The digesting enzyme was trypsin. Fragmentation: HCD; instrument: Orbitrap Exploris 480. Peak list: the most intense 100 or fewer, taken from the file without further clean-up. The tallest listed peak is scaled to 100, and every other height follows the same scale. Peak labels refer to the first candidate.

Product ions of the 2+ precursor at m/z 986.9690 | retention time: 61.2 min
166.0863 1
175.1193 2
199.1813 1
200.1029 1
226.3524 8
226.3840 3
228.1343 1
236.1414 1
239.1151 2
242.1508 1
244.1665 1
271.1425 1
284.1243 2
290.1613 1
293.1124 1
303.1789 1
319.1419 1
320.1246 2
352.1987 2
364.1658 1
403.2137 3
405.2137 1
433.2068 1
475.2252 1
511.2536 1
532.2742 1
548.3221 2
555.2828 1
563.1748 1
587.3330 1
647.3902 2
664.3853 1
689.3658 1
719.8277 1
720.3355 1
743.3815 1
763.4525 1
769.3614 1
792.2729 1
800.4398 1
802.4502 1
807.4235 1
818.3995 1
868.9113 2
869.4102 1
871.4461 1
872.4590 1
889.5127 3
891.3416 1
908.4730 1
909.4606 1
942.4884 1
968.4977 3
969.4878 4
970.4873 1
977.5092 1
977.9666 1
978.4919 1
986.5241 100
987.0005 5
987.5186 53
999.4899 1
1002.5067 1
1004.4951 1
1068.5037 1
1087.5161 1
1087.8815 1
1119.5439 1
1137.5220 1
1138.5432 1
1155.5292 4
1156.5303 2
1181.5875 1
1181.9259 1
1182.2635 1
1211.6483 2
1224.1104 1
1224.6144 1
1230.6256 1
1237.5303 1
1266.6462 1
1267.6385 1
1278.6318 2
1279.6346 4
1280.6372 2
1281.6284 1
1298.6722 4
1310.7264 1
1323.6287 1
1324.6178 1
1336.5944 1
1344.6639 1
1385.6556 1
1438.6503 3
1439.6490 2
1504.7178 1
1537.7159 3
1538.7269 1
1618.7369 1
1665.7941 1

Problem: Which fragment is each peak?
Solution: {"166.0863": "y1", "818.3995": "y8", "239.1151": "b2", "352.1987": "b3", "548.3221": "b5", "647.3902": "b6", "807.4235": "b7", "908.4730": "b8", "1068.5037": "b9", "1155.5292": "b10", "1323.6287": "b12", "1438.6503": "b13", "719.8277": "b13++", "1537.7159": "b14", "769.3614": "b14++", "1665.7941": "b15", "868.9113": "b16++", "1137.5220": "b10-H2O", "977.9666": "prec-H2O++", "271.1425": "int(QAA)", "284.1243": "int(PAD)", "511.2536": "int(PADVQ)", "720.3355": "b13++ isotope", "869.4102": "b16++ isotope", "1156.5303": "b10 isotope", "1439.6490": "b13 isotope", "1538.7269": "b14 isotope"}

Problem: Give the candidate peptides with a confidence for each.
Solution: HTLPVVC(cam)TC(cam)SPADVQAAF, probability 99%

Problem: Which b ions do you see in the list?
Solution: b2, b3, b5, b6, b7, b8, b9, b10, b12, b13, b14, b15 and b16.